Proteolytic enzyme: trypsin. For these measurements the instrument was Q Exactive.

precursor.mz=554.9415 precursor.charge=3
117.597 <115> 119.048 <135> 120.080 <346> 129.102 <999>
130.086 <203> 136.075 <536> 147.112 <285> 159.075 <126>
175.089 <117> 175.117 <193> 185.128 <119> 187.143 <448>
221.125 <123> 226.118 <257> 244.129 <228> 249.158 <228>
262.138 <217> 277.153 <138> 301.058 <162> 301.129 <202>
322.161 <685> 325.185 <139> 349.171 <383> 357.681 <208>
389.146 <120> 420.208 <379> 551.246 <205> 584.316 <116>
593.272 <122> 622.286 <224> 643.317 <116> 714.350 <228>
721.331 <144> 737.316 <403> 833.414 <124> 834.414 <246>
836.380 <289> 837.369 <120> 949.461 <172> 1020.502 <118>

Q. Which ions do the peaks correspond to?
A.
147.112	y(1)
262.138	y(2)
349.171	y(3)
175.089	y(3)(2+)
420.208	y(4)
551.246	y(5)
622.286	y(6)
737.316	y(7)
836.380	y(8)
949.461	y(9)
1020.502	y(10)
244.129	b(2)
643.317	b(5)
322.161	b(5)(2+)
714.350	b(6)
357.681	b(6)(2+)
129.102	y(1)-18
130.086	y(1)-17
226.118	b(2)-18
325.185	b(3)-18
159.075	int AS
185.128	int AL
301.129	int YH
389.146	int DAMA
136.075	Imm-Y

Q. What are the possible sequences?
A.
1. DKVYHALVDAMASDK, probability 0.99